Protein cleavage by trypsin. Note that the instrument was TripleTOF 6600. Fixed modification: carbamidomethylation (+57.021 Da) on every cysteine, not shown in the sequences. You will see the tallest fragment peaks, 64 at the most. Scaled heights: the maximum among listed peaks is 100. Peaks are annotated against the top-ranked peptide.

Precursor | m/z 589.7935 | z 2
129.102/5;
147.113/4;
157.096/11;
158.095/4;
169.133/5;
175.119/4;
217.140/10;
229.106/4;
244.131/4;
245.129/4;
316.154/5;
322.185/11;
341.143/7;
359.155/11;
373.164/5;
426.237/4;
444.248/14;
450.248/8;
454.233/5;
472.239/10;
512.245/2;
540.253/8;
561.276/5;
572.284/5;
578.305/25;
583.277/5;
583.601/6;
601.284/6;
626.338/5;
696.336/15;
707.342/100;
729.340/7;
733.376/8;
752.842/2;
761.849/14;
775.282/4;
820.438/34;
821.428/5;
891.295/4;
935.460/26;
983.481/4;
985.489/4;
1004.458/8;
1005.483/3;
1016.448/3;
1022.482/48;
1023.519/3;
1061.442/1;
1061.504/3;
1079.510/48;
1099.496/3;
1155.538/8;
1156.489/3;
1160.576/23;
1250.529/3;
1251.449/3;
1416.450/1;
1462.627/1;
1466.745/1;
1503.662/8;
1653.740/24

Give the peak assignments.
y5+ = 707.342, y9+ = 1079.510, y8+ = 1022.482, y6+ = 820.438, y7+ = 935.460, y4+ = 578.305, a5+ = 444.248, b2+ = 157.096, y2+ = 322.185, b4+ = 359.155, b5+ = 472.239, y3+ = 450.248, y9++ = 540.253, b9+ = 1004.458, b4-H2O+ = 341.143, b7+ = 729.340, b6+ = 601.284, a2+ = 129.102, b5-H2O+ = 454.233, y4-NH3+ = 561.276, b6-H2O+ = 583.277, y1-NH3+ = 158.095, y1+ = 175.119, b3+ = 244.131, y8-NH3+ = 1005.483, y9-H2O+ = 1061.504

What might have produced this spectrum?
VGSDIEQQFR 99%

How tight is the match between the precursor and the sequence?
The calculated m/z comes out at 589.7937, for an error of -0.3 ppm.

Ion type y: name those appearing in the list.
y1, y2, y3, y4, y5, y6, y7, y8 and y9.

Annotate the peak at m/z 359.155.
Peak at m/z 359.155, assigned b4+: the first 4 residues (VGSD), charge 1+.